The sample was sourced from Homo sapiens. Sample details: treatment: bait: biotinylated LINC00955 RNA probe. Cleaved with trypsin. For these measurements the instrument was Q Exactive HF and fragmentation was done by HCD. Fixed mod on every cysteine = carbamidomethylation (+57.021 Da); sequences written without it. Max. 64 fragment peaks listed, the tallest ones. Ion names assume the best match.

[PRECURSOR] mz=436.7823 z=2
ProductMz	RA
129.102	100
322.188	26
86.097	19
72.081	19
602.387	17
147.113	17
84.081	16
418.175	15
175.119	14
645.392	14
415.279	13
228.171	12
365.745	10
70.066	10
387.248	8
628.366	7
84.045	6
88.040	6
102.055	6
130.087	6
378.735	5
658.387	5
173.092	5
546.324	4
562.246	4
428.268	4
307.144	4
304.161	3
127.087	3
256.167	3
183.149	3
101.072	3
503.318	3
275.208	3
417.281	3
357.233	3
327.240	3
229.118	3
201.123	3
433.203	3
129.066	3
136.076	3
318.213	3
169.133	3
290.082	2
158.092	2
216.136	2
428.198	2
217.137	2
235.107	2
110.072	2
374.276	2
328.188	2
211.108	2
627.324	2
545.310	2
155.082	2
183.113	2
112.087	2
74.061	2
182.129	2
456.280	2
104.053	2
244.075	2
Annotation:
- 147.113: y1 +K
- 318.213: y2 +K[Carbamyl]
- 417.281: y3 +V
- 546.324: y4 +E
- 645.392: y5 +V
- 387.248: y6++ +K
- 228.171: b2 +VK
- 327.240: b3 +V
- 456.280: b4 +E
- 129.102: y1-H2O
- 130.087: y1-NH3
- 628.366: y5-NH3
- 378.735: y6-NH3++
- 428.268: precursor-NH3++
- 328.188: internal VEV
- 72.081: immonium V
- 84.045: immonium E-H2O
- 84.081: immonium K-NH3
- 102.055: immonium E
Best candidate: VKVEVK[Carbamyl]K
Estimated probability: 85%
Modifications: carbamylation on K6
Backbone bonds with an ion: 6 of 6
Source protein: Splicing factor 3A subunit 2 (SF3A2, Q15428)
Residues: 102-108
Observed mass: 871.550 Da
Stretches of unproven order: none